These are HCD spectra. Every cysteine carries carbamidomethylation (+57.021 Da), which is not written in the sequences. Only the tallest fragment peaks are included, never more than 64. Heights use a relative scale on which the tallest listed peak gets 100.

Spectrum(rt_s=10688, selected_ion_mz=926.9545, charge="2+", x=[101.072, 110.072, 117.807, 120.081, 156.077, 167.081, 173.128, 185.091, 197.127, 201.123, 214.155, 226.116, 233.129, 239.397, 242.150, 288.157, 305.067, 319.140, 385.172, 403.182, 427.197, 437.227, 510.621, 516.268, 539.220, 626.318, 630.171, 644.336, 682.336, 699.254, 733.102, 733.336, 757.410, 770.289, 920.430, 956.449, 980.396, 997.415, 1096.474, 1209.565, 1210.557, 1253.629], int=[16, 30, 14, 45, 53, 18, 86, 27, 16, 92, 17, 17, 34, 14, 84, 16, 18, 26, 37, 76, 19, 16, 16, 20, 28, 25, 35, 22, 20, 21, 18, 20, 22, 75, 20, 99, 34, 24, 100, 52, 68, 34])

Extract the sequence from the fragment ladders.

The neutral mass calculated from the precursor m/z 926.9545 and charge 2+ is 1851.894 Da.

y series, C-terminal end first, starting from the mass of water plus a proton (19.018):
y1 156.077: +137.059 = H
y2 319.140: +163.063 = Y
y4 539.220: +220.080 = perhaps G + Y (order unknown)
y5 699.254: +160.034 = C(+57.02)
y6 770.289: +71.035 = A
y8 997.415: +227.126 = perhaps A + R, or L/I + N, or Q + V (order unknown)
y9 1096.474: +99.059 = V
y10 1209.565: +113.091 = L/I
From: last y ion; to: whole peptide (MH+); difference: 643.34 = a stretch that the mass alone does not identify

The b-ion series, read from the N-terminus, with a start of 1.007 (one proton):
b2 201.123: +200.116 = perhaps L/I + S, or T + V (order unknown)
b3 288.157: +87.034 = S
b4 403.182: +115.025 = D
b5 516.268: +113.086 = L/I
b6 644.336: +128.068 = Q
b7 757.410: +113.074 = L/I

Result: (200.116 Da)SDLQLV(227.126 Da)AC(220.080 Da)YH, incomplete where a mass is shown. L stands for leucine or isoleucine, which have the same mass.

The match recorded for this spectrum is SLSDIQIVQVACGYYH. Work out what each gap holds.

Gap 200.116 -> SL (200.116)
Gap 227.126 -> QV (227.127)
Gap 220.080 -> GY (220.085)
Calculated mass 1851.883 Da; observed 1851.894 Da.

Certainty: 0.99
Fragment assignments: 101.072 is Imm-Q, 110.072 is Imm-H, 156.077 is y1, 173.128 is a2, 201.123 is b2, 214.155 is int IQ-CO, 242.150 is int IQ, 288.157 is b3, 319.140 is y2, 385.172 is b4-H2O, 403.182 is b4, 516.268 is b5, 539.220 is y4, 626.318 is b6-H2O, 644.336 is b6, 699.254 is y5, 757.410 is b7, 770.289 is y6, 980.396 is y8-NH3, 997.415 is y8, 1096.474 is y9, 1209.565 is y10